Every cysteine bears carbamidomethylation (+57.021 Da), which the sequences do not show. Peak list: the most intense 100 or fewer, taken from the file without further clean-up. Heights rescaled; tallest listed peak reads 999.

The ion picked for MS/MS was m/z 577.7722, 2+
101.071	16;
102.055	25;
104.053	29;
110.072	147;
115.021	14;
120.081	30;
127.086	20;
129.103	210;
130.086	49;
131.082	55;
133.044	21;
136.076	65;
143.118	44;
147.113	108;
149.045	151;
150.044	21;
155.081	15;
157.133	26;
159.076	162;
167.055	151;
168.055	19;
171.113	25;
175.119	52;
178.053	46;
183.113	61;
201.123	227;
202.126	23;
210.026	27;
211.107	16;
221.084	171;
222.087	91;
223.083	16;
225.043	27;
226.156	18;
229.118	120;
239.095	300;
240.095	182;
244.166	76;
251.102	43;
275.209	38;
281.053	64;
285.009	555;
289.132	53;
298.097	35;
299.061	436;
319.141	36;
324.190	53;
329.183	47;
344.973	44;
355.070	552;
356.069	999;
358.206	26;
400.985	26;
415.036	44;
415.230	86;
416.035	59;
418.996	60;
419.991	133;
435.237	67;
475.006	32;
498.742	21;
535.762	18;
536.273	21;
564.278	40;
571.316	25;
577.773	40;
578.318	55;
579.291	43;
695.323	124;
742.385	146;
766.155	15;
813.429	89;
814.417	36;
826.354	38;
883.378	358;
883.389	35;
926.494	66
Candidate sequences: {"TGLGMMECKK": "90%"}
Mods: only the fixed ones
Error: +0.4 ppm
Matched intensity: 16%
Measured neutral mass: 1153.530 Da
Stretches of unproven order: T1-G2
Peak identities:
102.055,immonium E
104.053,immonium M
129.103,y1-H2O
130.086,y1-NH3
131.082,a2
133.044,immonium C(cam)
147.113,y1
159.076,b2
244.166,a3
275.209,y2
329.183,b4
435.237,y3
498.742,y8^2
564.278,y4
577.773,p^2
695.323,y5
826.354,y6
883.389,y7

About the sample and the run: The protease here was trypsin. Analysis was carried out on Orbitrap Fusion. Peaks come from MaxQuant's processed lists, in which most multiply charged fragments are given as 1+.